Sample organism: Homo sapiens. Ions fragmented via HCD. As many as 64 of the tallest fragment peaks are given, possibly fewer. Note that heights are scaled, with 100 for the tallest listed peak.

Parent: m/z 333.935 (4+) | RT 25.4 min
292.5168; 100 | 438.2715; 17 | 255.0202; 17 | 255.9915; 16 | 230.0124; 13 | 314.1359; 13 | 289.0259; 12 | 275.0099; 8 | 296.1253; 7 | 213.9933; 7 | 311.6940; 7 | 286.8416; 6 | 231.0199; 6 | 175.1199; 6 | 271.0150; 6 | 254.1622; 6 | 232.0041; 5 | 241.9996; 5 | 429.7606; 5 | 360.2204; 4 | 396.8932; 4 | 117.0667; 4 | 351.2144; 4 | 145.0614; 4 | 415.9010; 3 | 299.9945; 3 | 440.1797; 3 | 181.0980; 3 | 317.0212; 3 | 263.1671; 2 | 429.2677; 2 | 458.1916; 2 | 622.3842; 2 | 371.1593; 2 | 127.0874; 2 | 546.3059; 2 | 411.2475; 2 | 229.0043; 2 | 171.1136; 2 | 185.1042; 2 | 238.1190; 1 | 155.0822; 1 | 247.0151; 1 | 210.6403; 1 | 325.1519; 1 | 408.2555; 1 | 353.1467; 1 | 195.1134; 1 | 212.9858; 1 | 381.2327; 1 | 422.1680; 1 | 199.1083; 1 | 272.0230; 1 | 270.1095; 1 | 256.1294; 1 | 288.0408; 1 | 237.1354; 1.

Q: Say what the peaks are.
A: 175.1199 [y1] | 263.1671 [y4^2] | 622.3842 [y5] | 311.6940 [y5^2] | 438.2715 [y7^2] | 292.5168 [y7^3] | 546.3059 [y9^2] | 396.8932 [y10^3] | 415.9010 [y11^3] | 145.0614 [b2] | 458.1916 [b5] | 411.2475 [y3-NH3] | 381.2327 [y6-NH3^2] | 429.7606 [y7-NH3^2] | 325.1519 [b4-H2O] | 440.1797 [b5-H2O] | 117.0667 [a2] | 127.0874 [int. GP-CO] | 155.0822 [int. GP] | 171.1136 [int. PT-CO] | 181.0980 [int. PT-H2O] | 195.1134 [int. PP] | 199.1083 [int. PT] | 238.1190 [int. GPT-H2O] | 254.1622 [int. PR] | 256.1294 [int. GPT] | 296.1253 [int. PTD-H2O] | 314.1359 [int. PTD] | 351.2144 [int. PRP] | 371.1593 [int. GPTD]

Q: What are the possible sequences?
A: {"SGPTDPRPPPRR": "99%"}